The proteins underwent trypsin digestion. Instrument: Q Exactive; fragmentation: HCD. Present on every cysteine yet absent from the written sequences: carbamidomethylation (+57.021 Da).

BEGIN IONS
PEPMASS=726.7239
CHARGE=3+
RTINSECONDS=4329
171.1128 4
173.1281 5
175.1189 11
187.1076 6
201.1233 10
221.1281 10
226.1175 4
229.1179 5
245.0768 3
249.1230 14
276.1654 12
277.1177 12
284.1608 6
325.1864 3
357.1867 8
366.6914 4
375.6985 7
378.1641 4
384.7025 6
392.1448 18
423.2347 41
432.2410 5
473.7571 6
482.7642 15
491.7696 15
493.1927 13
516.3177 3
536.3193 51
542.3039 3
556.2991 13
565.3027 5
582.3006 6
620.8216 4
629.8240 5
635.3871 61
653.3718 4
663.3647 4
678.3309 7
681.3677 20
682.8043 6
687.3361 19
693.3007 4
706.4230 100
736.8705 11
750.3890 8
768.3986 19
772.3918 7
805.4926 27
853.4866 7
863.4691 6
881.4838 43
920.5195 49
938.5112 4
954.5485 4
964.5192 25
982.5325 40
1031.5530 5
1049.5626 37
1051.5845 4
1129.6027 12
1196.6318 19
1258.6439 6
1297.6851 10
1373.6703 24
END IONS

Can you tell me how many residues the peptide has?
Length: 19 residues.

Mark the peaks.
175.1189 = y_1 | 276.1654 = y_2 | 423.2347 = y_3 | 536.3193 = y_4 | 635.3871 = y_5 | 706.4230 = y_6 | 805.4926 = y_7 | 920.5195 = y_8 | 1049.5626 = y_9 | 1196.6318 = y_10 | 1297.6851 = y_11 | 357.1867 = b_3 | 582.3006 = b_5 | 681.3677 = b_6 | 768.3986 = b_7 | 384.7025 = b_7(2+) | 881.4838 = b_8 | 982.5325 = b_9 | 491.7696 = b_9(2+) | 1129.6027 = b_10 | 565.3027 = b_10(2+) | 1258.6439 = b_11 | 629.8240 = b_11(2+) | 1373.6703 = b_12 | 687.3361 = b_12(2+) | 736.8705 = b_13(2+) | 772.3918 = b_14(2+) | 1031.5530 = y_9-18 | 750.3890 = b_7-18 | 375.6985 = b_7-18(2+) | 863.4691 = b_8-18 | 432.2410 = b_8-18(2+) | 964.5192 = b_9-18 | 482.7642 = b_9-18(2+) | 556.2991 = b_10-18(2+) | 620.8216 = b_11-18(2+) | 678.3309 = b_12-18(2+) | 653.3718 = a_6 | 853.4866 = a_8 | 171.1128 = internal VA | 173.1281 = internal SL-28 | 187.1076 = internal VS | 201.1233 = internal SL | 221.1281 = internal TF-28 | 226.1175 = internal PQ | 245.0768 = internal ED | 249.1230 = internal TF | 277.1177 = internal FE | 325.1864 = internal PQV | 378.1641 = internal TFE | 392.1448 = internal FED | 493.1927 = internal TFED

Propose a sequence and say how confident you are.
1) EARPQVSLTFEDVAVLFTR 0.99

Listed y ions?
y1, y2, y3, y4, y5, y6, y7, y8, y9, y10 and y11.

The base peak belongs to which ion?
m/z 706.4230 is identified as y_6, representing the last 6 residues (AVLFTR), charge 1+.

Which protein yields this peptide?
Zinc finger protein 354A (ZNF354A, O60765), residues 7 to 25.